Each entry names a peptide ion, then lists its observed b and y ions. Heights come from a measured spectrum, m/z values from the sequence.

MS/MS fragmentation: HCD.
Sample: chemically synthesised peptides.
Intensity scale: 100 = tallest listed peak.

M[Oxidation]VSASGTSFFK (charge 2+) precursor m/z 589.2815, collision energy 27
```
(147.1128,4) = y1+
(247.1111,37) = b2+
(294.1812,6) = y2+
(334.1431,13) = b3+
(405.1802,2) = b4+
(441.2496,3) = y3+
(492.2122,1) = b5+
(528.2817,5) = y4+
(629.3293,2) = y5+
(686.3508,13) = y6+
(773.3828,24) = y7+
(844.4199,23) = y8+
(931.4520,100) = y9+
(1030.5204,7) = y10+
```

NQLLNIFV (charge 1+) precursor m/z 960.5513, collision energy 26
```
(243.1088,40) = b2+
(265.1547,6) = y2+
(356.1928,69) = b3+
(469.2769,36) = b4+
(492.2816,3) = y4+
(583.3198,41) = b5+
(605.3657,4) = y5+
(696.4039,100) = b6+
(718.4498,4) = y6+
(843.4723,16) = b7+
```

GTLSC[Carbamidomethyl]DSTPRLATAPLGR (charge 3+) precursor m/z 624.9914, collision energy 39
```
(159.0764,15) = b2+
(175.1190,36) = y1+
(221.6423,3) = y4++
(232.1404,4) = y2+
(272.1605,2) = b3+
(343.2032,2) = y7++
(345.2245,2) = y3+
(359.1925,3) = b4+
(442.2773,14) = y4+
(477.7958,2) = y9++
(513.3143,8) = y5+
(526.3222,21) = y10++
(576.8460,8) = y11++
(614.3621,12) = y6+
(620.3621,72) = y12++
(677.8755,37) = y13++
(685.3992,13) = y7+
(757.8908,43) = y14++
(798.4832,15) = y8+
(801.4069,100) = y15++
(857.9489,20) = y16++
```

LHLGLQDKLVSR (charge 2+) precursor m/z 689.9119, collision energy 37
```
(175.1190,18) = y1+
(251.1503,100) = b2+
(262.1510,5) = y2+
(364.2343,22) = b3+
(421.2558,5) = b4+
(564.8404,5) = y10++
(602.3984,33) = y5+
(633.3699,13) = y11++
(717.4254,4) = y6+
(845.4839,15) = y7+
(958.5680,9) = y8+
(1015.5895,59) = y9+
(1128.6736,56) = y10+
```

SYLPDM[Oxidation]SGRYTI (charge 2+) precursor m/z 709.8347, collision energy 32
```
(132.1019,2) = y1+
(233.1496,4) = y2+
(251.1026,86) = b2+
(364.1867,7) = b3+
(528.2449,92) = y9++
(584.7870,16) = y10++
(609.3355,8) = y5+
(696.3675,18) = y6+
(843.4029,22) = y7+
(958.4299,26) = y8+
(1055.4827,100) = y9+
(1168.5667,7) = y10+
```

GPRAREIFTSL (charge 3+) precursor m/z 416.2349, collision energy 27
```
(132.1019,36) = y1+
(219.1339,12) = y2+
(320.1816,2) = y3+
(334.1854,4) = b6++
(390.7274,8) = b7++
(464.2616,17) = b8++
(514.7855,38) = b9++
(558.3015,100) = b10++
```

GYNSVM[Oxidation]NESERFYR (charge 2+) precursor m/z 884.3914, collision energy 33
```
(175.1190,100) = y1+
(221.0921,40) = b2+
(335.1350,27) = b3+
(338.1823,18) = y2+
(422.1670,36) = b4+
(485.2507,36) = y3+
(521.2354,11) = b5+
(550.7596,23) = y8++
(641.3518,38) = y4+
(857.4265,27) = y6+
(1547.6907,16) = y12+
```

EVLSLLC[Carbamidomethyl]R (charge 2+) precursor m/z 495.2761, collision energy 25
```
(175.1190,6) = y1+
(229.1183,36) = b2+
(281.1625,2) = y4++
(324.6785,6) = y5++
(335.1496,22) = y2+
(342.2024,6) = b3+
(381.2206,21) = y6++
(429.2344,2) = b4+
(448.2337,63) = y3+
(561.3177,44) = y4+
(648.3497,100) = y5+
(761.4338,71) = y6+
```

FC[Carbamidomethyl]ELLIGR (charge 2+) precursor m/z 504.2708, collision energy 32
```
(175.1190,8) = y1+
(232.1404,18) = y2+
(308.1064,27) = b2+
(345.2245,24) = y3+
(430.7366,7) = y7++
(437.1489,14) = b3+
(458.3085,35) = y4+
(550.2330,4) = b4+
(571.3926,47) = y5+
(700.4352,100) = y6+
(860.4658,32) = y7+
```